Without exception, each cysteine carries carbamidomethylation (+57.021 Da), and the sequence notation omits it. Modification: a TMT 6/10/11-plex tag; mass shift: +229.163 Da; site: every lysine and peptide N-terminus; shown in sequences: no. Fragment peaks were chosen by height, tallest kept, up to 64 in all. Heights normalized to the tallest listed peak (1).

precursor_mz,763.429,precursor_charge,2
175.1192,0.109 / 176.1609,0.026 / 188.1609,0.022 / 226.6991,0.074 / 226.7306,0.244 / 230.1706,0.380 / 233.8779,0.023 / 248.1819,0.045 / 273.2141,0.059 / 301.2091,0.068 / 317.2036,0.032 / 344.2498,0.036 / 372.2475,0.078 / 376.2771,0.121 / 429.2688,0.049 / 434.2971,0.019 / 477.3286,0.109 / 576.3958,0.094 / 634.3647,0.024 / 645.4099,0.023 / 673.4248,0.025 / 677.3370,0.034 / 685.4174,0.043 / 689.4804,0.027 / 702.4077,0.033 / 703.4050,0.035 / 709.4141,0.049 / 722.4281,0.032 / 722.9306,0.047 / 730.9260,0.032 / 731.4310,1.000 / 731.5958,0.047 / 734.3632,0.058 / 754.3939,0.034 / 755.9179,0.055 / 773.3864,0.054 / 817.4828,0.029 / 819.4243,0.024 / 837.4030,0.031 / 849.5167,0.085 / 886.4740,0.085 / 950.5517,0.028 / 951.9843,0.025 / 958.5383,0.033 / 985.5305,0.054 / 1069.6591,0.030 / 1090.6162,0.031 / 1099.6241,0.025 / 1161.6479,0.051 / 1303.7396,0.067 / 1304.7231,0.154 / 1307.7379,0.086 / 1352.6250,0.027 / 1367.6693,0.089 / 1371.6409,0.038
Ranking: {"AAGM[Oxidation]TCIVTK": "90%"}
Calculated mass: 1524.8410 Da
Explained intensity: 57%
Bonds covered: 9 of 9
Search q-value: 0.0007
Measured neutral mass: 1524.843 Da
Residues the ladder does not order: none
What each peak is:
- 230.1706: whole tag
- 273.2141: a1
- 301.2091: b1
- 344.2498: a2
- 372.2475: b2
- 376.2771: y1
- 429.2688: b3
- 477.3286: y2
- 576.3958: y3
- 689.4804: y4
- 731.4310: precursor-CH4SO(2+)
- 773.3864: b6-CH4SO
- 849.5167: y5
- 886.4740: b7-CH4SO
- 950.5517: y6
- 985.5305: b8-CH4SO
- 1090.6162: y8-CH4SO
- 1161.6479: y9-CH4SO

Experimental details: The sample was obtained from Arabidopsis thaliana. Sample conditions: material: whole seedlings. The enzyme used for digestion was trypsin. Instrument: Q Exactive; fragmentation: HCD.